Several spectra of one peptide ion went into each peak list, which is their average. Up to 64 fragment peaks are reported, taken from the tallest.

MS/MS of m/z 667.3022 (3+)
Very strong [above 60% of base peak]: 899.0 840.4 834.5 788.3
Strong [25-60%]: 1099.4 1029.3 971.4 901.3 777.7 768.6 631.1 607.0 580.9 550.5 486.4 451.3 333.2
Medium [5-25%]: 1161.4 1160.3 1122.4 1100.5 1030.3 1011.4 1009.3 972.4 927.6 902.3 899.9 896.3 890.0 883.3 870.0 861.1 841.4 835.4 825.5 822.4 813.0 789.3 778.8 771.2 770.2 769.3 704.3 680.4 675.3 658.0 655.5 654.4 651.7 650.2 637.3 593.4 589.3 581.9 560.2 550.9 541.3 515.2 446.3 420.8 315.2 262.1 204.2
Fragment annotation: 204.2 is y2 | 333.2 is y3 | 446.3 is y4 | 593.4 is y5 | 680.4 is y6 | 840.4 is y7 | 420.8 is y7(2+) | 971.4 is y8 | 486.4 is y8(2+) | 1099.4 is y9 | 550.5 is y9(2+) | 607.0 is y10(2+) | 813.0 is y14(2+) | 870.0 is y15(2+) | 262.1 is b2 | 560.2 is b5 | 675.3 is b6 | 788.3 is b7 | 901.3 is b8 | 451.3 is b8(2+) | 1029.3 is b9 | 515.2 is b9(2+) | 1160.3 is b10 | 580.9 is b10(2+) | 704.3 is b12(2+) | 777.7 is b13(2+) | 834.5 is b14(2+) | 899.0 is b15(2+) | 927.6 is b16(2+) | 315.2 is y3-18 | 822.4 is y7-18 | 654.4 is y11-18(2+) | 861.1 is y15-18(2+) | 1011.4 is b9-18 | 651.7 is b11-18(2+) | 825.5 is b14-18(2+) | 890.0 is b15-18(2+) | 789.3 is b7 isotope | 841.4 is y7 isotope | 902.3 is b8 isotope | 972.4 is y8 isotope | 1030.3 is b9 isotope | 1100.5 is y9 isotope | 1161.4 is b10 isotope
First choice: TC(cam)NPSDILQMC(cam)SFLEGK
Match probability: 0.99
Formula: C83H134N22O29S3
Monoisotopic mass: 1998.8849 Da
Matched intensity: 80%
Backbone bonds with an ion: 14 of 16
From protein: Ovotransferrin (P02789)
Order not shown by the fragments: T1-C2, P4-S5

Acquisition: The sample material stems from Gallus gallus. Fragmentation technique: CID. Fragment tolerance: 0.5 m/z.